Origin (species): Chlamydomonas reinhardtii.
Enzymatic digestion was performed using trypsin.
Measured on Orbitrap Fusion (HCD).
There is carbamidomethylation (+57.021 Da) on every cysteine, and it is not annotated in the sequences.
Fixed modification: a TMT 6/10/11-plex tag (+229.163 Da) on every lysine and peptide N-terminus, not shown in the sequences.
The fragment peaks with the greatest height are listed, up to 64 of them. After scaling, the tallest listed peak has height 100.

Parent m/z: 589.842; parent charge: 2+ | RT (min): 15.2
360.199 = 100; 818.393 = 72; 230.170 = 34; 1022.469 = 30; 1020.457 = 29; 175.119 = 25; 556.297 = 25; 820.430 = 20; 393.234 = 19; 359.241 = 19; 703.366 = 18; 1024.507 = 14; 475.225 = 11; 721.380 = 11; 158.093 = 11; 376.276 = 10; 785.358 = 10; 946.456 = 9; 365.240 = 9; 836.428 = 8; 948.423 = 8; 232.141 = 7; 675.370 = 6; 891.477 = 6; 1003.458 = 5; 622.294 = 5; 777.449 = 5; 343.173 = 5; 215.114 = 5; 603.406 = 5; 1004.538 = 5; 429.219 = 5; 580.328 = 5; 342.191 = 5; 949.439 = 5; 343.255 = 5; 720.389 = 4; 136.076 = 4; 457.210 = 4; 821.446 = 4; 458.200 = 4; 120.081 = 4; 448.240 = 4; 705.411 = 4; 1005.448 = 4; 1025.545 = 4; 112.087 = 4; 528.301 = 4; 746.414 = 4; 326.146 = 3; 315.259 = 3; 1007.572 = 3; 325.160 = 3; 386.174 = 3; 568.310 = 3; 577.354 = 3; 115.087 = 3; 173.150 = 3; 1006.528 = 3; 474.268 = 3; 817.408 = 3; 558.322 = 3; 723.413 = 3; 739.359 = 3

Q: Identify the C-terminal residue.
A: The residue is arginine (R).

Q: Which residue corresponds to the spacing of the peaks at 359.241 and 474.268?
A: Spacing 115.027 -> asparagine (N) with deamidation, residue mass 115.027.

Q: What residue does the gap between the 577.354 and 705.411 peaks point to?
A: The gap equals 128.057 and corresponds to glutamine (Q), which has a residue mass of 128.059.

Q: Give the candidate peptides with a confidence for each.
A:
  IYAQN[+0.9840]AIR	0.99

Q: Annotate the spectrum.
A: 175.119 = y_1+; 359.241 = y_3+; 474.268 = y_4+; 836.428 = y_7+; 343.255 = b_1+; 577.354 = b_3+; 705.411 = b_4+; 891.477 = b_6+; 158.093 = y_1-NH3+; 315.259 = a_1+; 112.087 = Imm-R-NH3; 136.076 = Imm-Y; 230.170 = tag ion

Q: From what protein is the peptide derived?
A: Uncharacterized protein (CHLRE_03g188500v5, A8IRR6), residues 52 to 59.

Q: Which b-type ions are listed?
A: b1, b3, b4 and b6.